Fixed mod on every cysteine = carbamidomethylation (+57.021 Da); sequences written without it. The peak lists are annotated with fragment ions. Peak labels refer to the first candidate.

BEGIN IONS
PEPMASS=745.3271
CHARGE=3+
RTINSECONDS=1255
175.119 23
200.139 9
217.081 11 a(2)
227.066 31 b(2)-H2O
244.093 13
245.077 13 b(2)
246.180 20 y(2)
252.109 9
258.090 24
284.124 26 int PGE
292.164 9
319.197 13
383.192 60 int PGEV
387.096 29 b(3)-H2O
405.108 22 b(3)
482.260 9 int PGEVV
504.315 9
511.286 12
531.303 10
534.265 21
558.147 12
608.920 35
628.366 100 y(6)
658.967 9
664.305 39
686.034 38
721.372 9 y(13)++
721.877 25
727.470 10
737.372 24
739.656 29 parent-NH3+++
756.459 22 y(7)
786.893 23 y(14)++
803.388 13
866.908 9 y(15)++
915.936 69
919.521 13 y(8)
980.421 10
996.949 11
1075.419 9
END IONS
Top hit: EDCPCMHNEAAYKPGEVVK (prob. 99%)
PTMs: only the fixed ones | Molecular formula: C93H144N26O32S3 | Calculated mass: 2232.9602 Da | Matched intensity: 48% | Bond coverage: 9 of 18 | Neutral mass: 2232.959 Da | Stretches of unproven order: E1-D2, H7-A11, P14-V17, V18-K19

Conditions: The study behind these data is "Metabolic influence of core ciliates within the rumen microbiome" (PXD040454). The sample was sourced from Capra hircus. Recorded for this sample: material: rumen fluid. Proteolysis: trypsin. Acquisition instrument: Q Exactive HF.